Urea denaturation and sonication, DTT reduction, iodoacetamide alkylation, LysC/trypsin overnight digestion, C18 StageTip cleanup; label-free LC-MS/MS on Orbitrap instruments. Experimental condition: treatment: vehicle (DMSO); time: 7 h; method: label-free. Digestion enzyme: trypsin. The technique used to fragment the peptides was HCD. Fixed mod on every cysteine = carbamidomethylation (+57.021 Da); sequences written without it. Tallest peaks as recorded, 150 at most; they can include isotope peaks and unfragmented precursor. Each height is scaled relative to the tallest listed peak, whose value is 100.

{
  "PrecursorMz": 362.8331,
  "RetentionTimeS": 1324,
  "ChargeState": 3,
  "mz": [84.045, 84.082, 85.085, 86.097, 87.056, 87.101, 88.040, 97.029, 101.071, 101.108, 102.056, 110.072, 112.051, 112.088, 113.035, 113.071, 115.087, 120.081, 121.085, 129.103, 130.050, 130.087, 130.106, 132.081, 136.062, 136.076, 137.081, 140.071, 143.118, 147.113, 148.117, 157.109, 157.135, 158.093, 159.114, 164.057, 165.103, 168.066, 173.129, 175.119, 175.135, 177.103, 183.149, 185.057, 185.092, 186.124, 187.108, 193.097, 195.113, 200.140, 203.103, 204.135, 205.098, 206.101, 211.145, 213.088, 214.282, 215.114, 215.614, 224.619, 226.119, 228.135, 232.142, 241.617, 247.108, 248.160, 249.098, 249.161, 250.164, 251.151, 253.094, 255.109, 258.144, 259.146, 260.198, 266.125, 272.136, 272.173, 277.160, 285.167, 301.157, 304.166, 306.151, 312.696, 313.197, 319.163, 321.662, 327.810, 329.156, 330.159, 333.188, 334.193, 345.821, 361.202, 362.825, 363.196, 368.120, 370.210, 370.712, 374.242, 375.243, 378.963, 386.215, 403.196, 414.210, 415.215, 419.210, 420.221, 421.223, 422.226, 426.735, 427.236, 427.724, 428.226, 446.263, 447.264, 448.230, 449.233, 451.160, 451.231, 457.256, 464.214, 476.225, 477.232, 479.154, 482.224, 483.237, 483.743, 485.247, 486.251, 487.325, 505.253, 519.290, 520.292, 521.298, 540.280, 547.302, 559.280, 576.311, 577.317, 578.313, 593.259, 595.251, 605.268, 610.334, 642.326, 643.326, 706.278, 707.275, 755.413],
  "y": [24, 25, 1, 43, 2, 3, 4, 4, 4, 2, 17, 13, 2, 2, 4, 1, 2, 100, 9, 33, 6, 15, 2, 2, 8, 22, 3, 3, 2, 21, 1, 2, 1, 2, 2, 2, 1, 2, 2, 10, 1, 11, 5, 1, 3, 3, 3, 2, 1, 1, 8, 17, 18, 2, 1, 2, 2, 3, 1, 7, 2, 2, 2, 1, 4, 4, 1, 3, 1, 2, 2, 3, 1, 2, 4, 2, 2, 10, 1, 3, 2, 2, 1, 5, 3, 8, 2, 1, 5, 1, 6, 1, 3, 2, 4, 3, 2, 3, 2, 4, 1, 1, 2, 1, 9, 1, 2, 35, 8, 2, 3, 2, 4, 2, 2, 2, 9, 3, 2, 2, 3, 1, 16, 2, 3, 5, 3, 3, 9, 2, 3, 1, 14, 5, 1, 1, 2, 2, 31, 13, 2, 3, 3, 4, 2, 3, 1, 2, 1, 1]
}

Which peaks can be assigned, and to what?
- 147.113: y1
- 204.135: y2
- 319.163: y3
- 482.224: y4
- 241.617: y4++
- 272.136: b2
- 329.156: b3
- 476.225: b4
- 605.268: b5
- 129.103: y1-H2O
- 130.087: y1-NH3
- 186.124: y2-H2O
- 187.108: y2-NH3
- 464.214: y4-H2O
- 593.259: y5-H2O
- 255.109: b2-NH3
- 88.040: a1
- 301.157: a3
- 448.230: a4
- 84.045: imm. E-H2O
- 84.082: imm. K-NH3
- 101.108: imm. K
- 102.056: imm. E
- 112.088: imm. R-NH3
- 120.081: imm. F
- 136.076: imm. Y
- 85.085: imm. K-NH3 isotope
- 121.085: imm. F isotope
- 130.106: y1-H2O isotope
- 137.081: imm. Y isotope
- 148.117: y1 isotope
- 330.159: b3 isotope
- 449.233: a4 isotope
- 477.232: b4 isotope

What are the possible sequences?
  DRGFEYDGK [99%]
Probably mixed in: FGVSTGR, charge 2, m/z 362.19; its peaks: y1 175.119, b2 205.098, y2 232.142, b3 304.166, y3 333.188, y4 420.221, y5 519.290, y6 576.311